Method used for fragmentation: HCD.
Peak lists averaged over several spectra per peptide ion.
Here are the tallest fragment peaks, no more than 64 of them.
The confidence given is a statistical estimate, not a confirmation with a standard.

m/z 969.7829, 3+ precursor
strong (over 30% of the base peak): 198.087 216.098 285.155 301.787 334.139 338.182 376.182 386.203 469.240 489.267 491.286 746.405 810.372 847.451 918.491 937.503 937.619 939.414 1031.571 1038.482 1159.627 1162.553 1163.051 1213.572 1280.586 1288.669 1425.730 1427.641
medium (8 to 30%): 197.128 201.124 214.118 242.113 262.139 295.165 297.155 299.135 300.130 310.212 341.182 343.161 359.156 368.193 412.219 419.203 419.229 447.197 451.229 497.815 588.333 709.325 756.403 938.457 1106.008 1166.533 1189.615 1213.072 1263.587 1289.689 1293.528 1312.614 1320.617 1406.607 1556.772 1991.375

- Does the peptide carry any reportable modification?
  Yes, the peptide carries phosphorylation on T5.

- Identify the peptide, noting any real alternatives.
  AVNTT[Phospho]LNGGEQWMHEGAIATGTVINDK
Assignment confidence: 0.85
Lower-ranked matches: AVNT[Phospho]TLNGGEQWMHEGAIATGTVINDK (0.10)
These differ only in where the modification sits.

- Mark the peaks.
  internal NT-H2O	198.09
internal TV	201.12
internal VN	214.12
internal NT	216.10
y2	262.14
b3	285.16
internal IND	343.16
y3-NH3	359.16
b4-H2O	368.19
y3	376.18
b4	386.20
b5-H3PO4	469.24
y4	489.27
y5	588.33
y7	746.41
y8	847.45
y9	918.49
y10	1031.57
y21-NH3 2+	1106.01
y12	1159.63
y22-NH3 2+	1162.55
y22-NH3 2+ isotope	1163.05
y13	1288.67
y13 isotope	1289.69
y14	1425.73
y15	1556.77

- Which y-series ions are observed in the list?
  y2, y3, y4, y5, y7, y8, y9, y10, y12, y13, y14 and y15.

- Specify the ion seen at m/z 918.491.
  m/z 918.491 is assigned as y9, that is, the last 9 residues (ATGTVINDK), charge 1+.